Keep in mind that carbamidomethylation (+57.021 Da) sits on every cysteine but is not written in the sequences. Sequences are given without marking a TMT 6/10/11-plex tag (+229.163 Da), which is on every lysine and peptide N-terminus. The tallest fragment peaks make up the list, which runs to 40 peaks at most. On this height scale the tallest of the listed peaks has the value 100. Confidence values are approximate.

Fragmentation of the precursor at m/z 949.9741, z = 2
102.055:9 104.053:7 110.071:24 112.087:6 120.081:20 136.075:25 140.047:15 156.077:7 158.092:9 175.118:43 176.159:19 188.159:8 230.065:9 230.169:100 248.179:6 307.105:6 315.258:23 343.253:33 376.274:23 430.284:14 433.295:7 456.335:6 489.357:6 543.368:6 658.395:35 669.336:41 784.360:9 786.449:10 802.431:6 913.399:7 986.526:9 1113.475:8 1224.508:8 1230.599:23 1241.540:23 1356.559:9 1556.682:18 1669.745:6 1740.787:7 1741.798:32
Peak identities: tag ion = 230.169, y1 = 175.118, y5 = 669.336, b4 = 658.395, b1 = 343.253, immonium Y = 136.075, a1 = 315.258, b9 = 1230.599, y10 = 1241.540, y13 = 1556.682, b2 = 430.284, b5 = 786.449, y6 = 784.360, y1-NH3 = 158.092, y11 = 1356.559, immonium E = 102.055, b7 = 986.526, y10-NH3 = 1224.508, y9 = 1113.475, y7 = 913.399, immonium M = 104.053, b3 = 543.368, immonium R-NH3 = 112.087
Call: LSLDQAEEDMYSLR
Certainty: 99%
Other candidates: -
Elemental formula: C78[13C]4H132N19[15N]O29S; Explained intensity: 70%; Protein match: EF-hand domain-containing protein (NEMVEDRAFT_v1g153193, A8DV03); Protein positions: 65-78; Species: Nematostella vectensis; Neutral mass: 1897.934 Da

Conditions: The specimen is from Nematostella vectensis. Recorded for this sample: material: decellularized mesoglea (extracellular matrix). Digestion of the proteins employed trypsin. Analysis was carried out on Q Exactive.